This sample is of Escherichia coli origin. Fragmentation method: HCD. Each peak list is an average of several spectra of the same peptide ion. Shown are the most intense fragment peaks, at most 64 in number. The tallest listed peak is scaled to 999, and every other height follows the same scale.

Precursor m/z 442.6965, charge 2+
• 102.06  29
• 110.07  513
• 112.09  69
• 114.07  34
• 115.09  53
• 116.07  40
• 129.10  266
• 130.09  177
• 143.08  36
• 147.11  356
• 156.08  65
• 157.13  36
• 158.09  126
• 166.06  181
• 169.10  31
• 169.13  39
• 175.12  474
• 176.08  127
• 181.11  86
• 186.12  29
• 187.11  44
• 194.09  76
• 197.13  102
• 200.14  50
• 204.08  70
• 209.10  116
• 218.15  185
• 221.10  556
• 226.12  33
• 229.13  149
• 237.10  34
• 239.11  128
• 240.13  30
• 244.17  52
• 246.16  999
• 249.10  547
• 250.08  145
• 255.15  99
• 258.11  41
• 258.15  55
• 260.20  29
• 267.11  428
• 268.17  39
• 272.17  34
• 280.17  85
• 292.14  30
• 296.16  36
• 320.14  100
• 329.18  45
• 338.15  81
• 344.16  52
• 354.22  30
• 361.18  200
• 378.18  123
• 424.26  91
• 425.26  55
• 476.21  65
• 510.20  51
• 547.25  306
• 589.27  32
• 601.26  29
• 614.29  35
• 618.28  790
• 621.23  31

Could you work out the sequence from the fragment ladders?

With a charge of 2+, the precursor at m/z 442.6965 amounts to 883.378 Da as a neutral molecule.

y ions read from the C-terminal end; the starting point is water plus a proton (19.018):
y1 175.12: +156.10 = R
y2 246.16: +71.04 = A
y3 361.18: +115.02 = D
y4 476.21: +115.03 = D
y5 547.25: +71.04 = A
y6 618.28: +71.03 = A
From the last y ion up to MH+: 266.11 = a gap that may be E + H (this step gives no order)

b series, read from the N-terminus, starting from a proton (1.007):
b2 267.11: +266.10 = a gap that may be E + H (this step gives no order)
b3 338.15: +71.04 = A

That gives <gap 266.10>AADDAR; these steps do not settle the rest.

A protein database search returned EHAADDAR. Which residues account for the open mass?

Gap 266.10 -> EH (266.102)
Total: 883.378 Da calculated, 883.378 Da from the precursor.

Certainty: high, 99%
Annotated peaks:
mz,ion
246.16,y2
618.28,y6
249.10,b2-H2O
110.07,immonium H
175.12,y1
267.11,b2
547.25,y5
361.18,y3
229.13,y2-NH3
239.11,a2
158.09,y1-NH3
378.18,y7++
209.10,int(HA)
320.14,b3-H2O
181.11,int(HA-CO)
338.15,b3
112.09,immonium R-NH3
476.21,y4
115.09,int(AA-CO)
344.16,y3-NH3
258.11,int(AAD)
143.08,int(AA)
621.23,b6-H2O
102.06,a1
601.26,y6-NH3